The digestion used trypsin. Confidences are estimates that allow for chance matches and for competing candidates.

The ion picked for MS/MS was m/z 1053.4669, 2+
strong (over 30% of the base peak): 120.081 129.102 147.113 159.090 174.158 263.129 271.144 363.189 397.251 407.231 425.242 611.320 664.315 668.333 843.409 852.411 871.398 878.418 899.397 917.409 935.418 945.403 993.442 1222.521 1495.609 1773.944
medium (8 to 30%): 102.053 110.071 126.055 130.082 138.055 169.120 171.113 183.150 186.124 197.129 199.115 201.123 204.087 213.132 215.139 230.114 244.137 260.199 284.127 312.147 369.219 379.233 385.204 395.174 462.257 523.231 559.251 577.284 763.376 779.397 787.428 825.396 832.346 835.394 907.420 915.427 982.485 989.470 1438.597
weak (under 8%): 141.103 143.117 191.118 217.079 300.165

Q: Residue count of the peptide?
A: 19 residues long.

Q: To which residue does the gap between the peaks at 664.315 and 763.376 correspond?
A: Taking the difference yields 99.061, in agreement with valine (V), residue mass 99.068.

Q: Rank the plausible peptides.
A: [Gln->pyro-Glu]-QLSLWGSENDDDVSDVTDK
Assignment confidence: highly likely, 90%

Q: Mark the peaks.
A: y1 147.11; y3 363.19; y4 462.26; y5 577.28; y6 664.32; y7 763.38; y8 878.42; y9 993.44; y11 1222.52; y13 1438.60; y14 1495.61; b4 425.24; b5 611.32; b6 668.33; y1-H2O 129.10; y15-H2O^2 832.35; b4-H2O 407.23; a2 197.13; immonium W 159.09

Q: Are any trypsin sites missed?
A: None.